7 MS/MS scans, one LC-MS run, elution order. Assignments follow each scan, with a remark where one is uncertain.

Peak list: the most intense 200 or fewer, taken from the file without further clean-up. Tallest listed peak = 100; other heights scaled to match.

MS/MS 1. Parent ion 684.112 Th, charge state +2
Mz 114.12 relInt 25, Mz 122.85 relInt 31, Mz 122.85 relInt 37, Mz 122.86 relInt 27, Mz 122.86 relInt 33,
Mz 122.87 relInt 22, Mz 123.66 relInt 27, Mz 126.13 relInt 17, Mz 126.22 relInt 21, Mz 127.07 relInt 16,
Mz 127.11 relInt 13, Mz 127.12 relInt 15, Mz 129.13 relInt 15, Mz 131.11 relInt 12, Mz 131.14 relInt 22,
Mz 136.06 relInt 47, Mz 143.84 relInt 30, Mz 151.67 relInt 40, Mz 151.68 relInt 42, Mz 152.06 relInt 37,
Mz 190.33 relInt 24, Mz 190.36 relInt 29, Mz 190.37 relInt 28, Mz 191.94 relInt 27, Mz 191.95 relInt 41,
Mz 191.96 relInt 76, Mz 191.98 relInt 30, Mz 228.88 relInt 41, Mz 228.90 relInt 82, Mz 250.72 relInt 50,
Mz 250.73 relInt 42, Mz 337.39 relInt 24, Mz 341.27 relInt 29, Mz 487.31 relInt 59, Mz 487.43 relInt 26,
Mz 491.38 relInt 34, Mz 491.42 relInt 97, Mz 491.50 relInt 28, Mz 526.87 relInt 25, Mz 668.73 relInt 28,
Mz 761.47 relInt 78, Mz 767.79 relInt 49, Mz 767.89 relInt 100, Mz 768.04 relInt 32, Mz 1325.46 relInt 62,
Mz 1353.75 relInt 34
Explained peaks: none
Candidate: unknown
Neutral mass: 1366.209 Da

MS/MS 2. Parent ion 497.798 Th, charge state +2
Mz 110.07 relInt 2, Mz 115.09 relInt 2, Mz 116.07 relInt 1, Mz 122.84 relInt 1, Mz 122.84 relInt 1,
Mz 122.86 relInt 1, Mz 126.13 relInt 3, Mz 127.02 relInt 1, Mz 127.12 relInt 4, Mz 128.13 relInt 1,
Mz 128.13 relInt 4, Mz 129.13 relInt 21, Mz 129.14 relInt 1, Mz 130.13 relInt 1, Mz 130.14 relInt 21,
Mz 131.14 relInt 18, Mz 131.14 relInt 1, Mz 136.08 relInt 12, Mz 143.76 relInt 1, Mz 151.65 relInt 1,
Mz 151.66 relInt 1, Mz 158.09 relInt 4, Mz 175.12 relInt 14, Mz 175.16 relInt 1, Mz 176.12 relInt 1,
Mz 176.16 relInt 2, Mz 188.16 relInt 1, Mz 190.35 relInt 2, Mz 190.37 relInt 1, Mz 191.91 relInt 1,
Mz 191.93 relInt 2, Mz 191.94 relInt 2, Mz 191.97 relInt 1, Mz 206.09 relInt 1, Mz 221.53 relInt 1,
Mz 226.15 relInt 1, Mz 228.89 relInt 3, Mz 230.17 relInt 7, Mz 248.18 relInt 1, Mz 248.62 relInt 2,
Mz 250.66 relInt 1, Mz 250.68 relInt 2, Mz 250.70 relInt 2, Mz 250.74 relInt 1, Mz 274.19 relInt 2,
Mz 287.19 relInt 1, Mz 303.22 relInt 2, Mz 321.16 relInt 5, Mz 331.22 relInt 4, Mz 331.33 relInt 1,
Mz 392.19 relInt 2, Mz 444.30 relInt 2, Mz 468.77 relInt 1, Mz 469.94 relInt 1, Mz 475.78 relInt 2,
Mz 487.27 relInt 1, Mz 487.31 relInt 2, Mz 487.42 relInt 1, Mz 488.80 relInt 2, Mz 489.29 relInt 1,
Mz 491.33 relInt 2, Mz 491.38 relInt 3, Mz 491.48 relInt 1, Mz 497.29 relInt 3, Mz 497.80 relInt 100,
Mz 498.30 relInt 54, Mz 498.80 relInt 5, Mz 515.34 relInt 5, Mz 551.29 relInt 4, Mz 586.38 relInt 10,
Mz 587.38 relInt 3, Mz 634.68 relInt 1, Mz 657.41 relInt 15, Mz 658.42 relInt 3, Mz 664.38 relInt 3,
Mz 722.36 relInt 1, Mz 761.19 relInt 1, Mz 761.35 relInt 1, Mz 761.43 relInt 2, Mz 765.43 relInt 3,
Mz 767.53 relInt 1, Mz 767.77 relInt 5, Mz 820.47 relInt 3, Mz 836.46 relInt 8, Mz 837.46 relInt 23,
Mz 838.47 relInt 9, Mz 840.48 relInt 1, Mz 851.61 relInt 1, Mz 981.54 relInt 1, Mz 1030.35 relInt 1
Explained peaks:
- 175.12: y1
- 551.29: y5
- 664.38: y6
- 331.22: b1
- 444.30: b2
- 515.34: b3
- 586.38: b4
- 657.41: b5
- 158.09: y1-NH3
- 321.16: y2-NH3
- 392.19: y3-NH3
- 303.22: a1
- 488.80: p-H2O++
- 497.80: p++
- 136.08: Y immonium
- 230.17: cleaved tag
- 126.13: tag reporter
- 127.12: tag reporter
- 128.13: tag reporter
- 128.13: tag reporter
- 129.13: tag reporter
- 129.14: tag reporter
- 130.13: tag reporter
- 130.14: tag reporter
- 131.14: tag reporter
- 131.14: tag reporter
- 176.12: y1 isotope
- 489.29: p-H2O++ isotope
- 498.30: p++ isotope
- 498.80: p++ 2nd isotope
- 587.38: b4 isotope
- 658.42: b5 isotope
Candidate: (tmt)-TIAAAYR (strong)
Modifications: a TMT 6/10/11-plex tag on the N-terminus
Theoretical neutral mass: 993.5810 Da
Bond coverage: 6 of 6
Neutral mass: 993.581 Da

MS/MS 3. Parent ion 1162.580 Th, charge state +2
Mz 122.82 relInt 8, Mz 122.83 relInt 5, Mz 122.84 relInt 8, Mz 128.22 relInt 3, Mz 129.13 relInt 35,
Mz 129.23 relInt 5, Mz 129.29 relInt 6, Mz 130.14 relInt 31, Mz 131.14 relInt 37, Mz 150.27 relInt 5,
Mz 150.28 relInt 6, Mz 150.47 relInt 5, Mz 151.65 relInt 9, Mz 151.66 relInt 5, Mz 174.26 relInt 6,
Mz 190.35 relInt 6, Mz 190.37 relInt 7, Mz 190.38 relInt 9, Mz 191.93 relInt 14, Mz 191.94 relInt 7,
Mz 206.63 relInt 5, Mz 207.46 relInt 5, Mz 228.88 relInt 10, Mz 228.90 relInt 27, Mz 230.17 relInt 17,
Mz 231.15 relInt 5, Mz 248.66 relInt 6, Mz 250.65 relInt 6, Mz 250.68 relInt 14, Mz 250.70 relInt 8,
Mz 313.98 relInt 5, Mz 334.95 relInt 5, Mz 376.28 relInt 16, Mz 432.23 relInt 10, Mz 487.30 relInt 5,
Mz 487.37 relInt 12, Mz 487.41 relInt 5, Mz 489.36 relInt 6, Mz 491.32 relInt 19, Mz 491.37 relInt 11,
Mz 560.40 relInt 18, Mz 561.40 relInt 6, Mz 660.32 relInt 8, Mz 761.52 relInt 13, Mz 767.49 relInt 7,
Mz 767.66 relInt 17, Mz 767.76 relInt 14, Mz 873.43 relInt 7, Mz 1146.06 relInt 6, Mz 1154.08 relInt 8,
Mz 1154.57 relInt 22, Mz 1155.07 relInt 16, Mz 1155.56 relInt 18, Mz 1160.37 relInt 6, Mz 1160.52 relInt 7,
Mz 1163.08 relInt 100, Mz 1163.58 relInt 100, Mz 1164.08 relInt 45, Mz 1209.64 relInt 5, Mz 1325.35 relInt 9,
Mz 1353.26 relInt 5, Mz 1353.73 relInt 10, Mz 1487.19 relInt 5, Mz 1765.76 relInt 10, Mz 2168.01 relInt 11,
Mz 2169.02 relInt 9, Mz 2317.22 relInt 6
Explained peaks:
- 376.28: y1
- 489.36: y2
- 560.40: y3
- 432.23: b2
- 660.32: b4
- 873.43: b6
- 230.17: cleaved tag
- 129.13: tag reporter
- 130.14: tag reporter
- 131.14: tag reporter
- 561.40: y3 isotope
Candidate: (tmt)-SDNNVNENTETMADALK(tmt) (strong)
Modifications: a TMT 6/10/11-plex tag on the N-terminus and a TMT 6/10/11-plex tag on K17
Theoretical neutral mass: 2323.1367 Da
Bond coverage: 6 of 16
Neutral mass: 2323.145 Da

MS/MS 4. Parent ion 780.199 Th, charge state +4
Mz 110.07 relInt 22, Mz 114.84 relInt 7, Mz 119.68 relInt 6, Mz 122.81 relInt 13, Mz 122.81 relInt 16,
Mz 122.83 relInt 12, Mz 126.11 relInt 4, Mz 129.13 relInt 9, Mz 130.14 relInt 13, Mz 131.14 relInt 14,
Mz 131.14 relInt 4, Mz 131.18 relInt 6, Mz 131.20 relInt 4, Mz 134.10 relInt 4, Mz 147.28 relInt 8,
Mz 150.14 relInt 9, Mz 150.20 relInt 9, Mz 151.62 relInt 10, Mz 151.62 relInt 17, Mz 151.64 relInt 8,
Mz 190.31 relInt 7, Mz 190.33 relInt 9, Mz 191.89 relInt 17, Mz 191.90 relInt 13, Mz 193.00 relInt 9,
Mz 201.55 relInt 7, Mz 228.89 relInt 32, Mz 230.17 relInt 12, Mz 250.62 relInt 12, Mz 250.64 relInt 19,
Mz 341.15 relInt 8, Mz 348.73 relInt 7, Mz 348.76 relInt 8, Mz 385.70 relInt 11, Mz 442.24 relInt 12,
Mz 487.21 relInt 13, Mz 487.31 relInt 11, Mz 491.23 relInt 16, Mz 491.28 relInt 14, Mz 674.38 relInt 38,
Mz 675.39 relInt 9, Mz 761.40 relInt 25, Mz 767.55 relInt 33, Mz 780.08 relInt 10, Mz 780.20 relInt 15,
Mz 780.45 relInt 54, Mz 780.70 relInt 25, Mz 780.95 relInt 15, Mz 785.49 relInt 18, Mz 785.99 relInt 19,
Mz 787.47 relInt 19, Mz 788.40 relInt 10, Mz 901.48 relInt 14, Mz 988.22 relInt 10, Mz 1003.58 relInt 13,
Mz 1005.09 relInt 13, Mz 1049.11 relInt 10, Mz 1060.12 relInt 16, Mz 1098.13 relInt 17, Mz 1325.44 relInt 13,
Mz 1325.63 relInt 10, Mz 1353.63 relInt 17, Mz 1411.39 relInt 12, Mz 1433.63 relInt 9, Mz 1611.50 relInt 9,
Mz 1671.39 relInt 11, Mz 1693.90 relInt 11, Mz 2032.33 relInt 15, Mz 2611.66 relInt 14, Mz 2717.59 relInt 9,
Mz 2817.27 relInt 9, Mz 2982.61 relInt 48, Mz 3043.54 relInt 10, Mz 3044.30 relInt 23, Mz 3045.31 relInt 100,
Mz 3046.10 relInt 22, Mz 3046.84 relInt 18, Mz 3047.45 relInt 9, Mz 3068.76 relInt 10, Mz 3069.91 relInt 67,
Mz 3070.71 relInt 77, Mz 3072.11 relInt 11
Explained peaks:
- 674.38: y6
- 787.47: y7
- 491.28: y9++
- 788.40: b5
- 901.48: b6
- 785.49: b10++
- 1005.09: b15++
- 1060.12: b16-H2O++
- 780.20: p++++
- 110.07: H immonium
- 230.17: cleaved tag
- 129.13: tag reporter
- 130.14: tag reporter
- 131.14: tag reporter
- 131.14: tag reporter
- 675.39: y6 isotope
- 780.45: p++++ isotope
- 780.70: p++++ 2nd isotope
- 780.95: p++++ 3rd isotope
- 785.99: b10++ isotope
Candidate: (tmt)-AEEQTLVLVK(tmt)PDGVAQGHIGEVITR (moderate)
Neutral mass: 3116.767 Da

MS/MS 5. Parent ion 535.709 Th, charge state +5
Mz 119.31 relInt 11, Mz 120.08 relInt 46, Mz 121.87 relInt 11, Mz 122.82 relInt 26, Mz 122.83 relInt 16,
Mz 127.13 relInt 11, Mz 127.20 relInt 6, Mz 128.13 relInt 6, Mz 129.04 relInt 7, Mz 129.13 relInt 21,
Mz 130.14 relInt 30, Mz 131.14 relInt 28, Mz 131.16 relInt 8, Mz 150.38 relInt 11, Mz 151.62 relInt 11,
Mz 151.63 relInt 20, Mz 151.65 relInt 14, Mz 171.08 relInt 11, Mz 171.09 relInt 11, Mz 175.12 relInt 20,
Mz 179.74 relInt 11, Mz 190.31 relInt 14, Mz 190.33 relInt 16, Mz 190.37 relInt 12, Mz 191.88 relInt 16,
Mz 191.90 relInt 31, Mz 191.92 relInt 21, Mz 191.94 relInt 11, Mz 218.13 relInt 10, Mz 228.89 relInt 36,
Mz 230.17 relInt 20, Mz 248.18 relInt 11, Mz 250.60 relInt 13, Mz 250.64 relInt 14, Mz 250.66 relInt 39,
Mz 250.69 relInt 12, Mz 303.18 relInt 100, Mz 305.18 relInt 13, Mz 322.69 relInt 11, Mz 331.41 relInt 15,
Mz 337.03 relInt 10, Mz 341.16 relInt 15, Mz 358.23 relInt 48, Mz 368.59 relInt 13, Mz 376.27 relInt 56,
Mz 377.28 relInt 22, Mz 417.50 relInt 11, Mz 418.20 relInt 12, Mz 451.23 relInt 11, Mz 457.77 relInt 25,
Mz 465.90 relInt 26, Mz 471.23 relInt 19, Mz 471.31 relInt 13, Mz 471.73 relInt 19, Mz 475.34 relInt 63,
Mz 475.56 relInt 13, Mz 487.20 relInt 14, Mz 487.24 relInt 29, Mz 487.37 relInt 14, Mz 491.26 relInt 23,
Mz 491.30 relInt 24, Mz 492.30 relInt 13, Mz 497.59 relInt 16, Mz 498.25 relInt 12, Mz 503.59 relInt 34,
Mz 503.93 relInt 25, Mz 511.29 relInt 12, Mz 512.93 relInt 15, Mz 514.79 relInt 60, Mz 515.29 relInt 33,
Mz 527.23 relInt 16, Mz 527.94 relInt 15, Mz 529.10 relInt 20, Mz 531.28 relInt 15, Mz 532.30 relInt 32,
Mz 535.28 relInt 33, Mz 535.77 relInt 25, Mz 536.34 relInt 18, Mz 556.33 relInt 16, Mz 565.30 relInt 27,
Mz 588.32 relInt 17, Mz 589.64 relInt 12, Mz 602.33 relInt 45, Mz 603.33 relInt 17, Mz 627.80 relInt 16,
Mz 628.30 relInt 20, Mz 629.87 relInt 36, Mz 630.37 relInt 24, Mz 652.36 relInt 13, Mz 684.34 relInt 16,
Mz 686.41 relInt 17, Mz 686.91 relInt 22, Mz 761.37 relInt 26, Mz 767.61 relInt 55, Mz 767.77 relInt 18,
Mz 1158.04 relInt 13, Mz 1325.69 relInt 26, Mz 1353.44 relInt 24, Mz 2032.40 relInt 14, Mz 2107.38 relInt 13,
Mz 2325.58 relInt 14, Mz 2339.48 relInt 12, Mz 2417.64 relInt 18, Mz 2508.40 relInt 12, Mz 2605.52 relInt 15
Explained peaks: none
Candidate: none found
Neutral mass: 2673.509 Da

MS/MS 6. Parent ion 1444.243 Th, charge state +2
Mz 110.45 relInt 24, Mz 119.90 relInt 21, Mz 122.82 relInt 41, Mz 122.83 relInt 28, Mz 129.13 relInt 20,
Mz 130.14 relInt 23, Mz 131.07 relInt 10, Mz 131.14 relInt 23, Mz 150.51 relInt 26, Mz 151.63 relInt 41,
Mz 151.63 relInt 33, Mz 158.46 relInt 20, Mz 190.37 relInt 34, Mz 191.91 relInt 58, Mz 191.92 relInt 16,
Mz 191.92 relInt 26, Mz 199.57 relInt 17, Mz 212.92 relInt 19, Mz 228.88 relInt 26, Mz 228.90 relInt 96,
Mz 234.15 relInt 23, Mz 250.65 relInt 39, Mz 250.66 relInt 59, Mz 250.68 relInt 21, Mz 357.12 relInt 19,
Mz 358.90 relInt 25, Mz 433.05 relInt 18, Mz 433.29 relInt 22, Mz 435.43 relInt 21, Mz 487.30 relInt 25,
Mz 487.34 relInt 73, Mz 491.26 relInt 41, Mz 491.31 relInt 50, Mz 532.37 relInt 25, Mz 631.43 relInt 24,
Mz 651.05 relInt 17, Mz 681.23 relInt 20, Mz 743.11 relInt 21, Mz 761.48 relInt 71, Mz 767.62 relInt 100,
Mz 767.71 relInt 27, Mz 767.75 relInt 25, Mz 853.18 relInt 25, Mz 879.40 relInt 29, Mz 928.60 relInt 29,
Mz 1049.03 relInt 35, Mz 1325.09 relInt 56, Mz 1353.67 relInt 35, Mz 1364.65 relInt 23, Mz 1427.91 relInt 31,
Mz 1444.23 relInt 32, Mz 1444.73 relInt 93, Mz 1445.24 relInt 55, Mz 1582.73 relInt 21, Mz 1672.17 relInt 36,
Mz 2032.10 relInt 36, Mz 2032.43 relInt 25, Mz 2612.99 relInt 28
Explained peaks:
- 433.29: y2
- 532.37: y3
- 631.43: y4
- 928.60: y7
- 879.40: b6
- 1444.23: p++
- 129.13: tag reporter
- 130.14: tag reporter
- 131.14: tag reporter
- 1444.73: p++ isotope
- 1445.24: p++ 2nd isotope
Candidate: (tmt)-EYGNADSLATSEDETFPVTVVGK(tmt) (strong)
Modifications: a TMT 6/10/11-plex tag on the N-terminus and a TMT 6/10/11-plex tag on K23
Theoretical neutral mass: 2886.4540 Da
Bond coverage: 5 of 22
Neutral mass: 2886.471 Da

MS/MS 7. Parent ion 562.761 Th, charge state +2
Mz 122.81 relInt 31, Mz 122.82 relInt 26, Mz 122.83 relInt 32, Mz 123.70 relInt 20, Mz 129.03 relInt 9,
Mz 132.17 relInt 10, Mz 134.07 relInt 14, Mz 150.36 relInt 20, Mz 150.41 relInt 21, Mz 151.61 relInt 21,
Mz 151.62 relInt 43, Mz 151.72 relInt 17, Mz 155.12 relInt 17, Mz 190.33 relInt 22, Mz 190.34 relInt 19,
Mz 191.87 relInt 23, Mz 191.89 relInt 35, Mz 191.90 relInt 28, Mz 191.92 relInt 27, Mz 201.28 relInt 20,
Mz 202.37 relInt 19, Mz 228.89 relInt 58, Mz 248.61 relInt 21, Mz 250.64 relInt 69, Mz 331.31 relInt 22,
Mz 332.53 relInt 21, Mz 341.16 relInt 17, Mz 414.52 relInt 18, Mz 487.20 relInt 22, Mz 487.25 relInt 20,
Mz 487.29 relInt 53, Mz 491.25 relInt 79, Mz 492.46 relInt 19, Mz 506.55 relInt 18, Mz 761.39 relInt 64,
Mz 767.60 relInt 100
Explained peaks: none
Candidate: no reliable match
Neutral mass: 1123.507 Da

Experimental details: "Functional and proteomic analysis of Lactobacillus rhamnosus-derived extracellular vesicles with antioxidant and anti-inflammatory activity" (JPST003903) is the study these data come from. This sample is of Lacticaseibacillus rhamnosus origin. Vesicles lysed in 8 M urea, reduced with DTT, alkylated with iodoacetamide, trypsin digested, C18 desalted, TMT 6-plex labelled and pooled; nano-LC on PepMap C18 50 cm, 180 min gradient, Orbitrap Exploris 480. Protease for the digest: trypsin. The fragments were produced by HCD.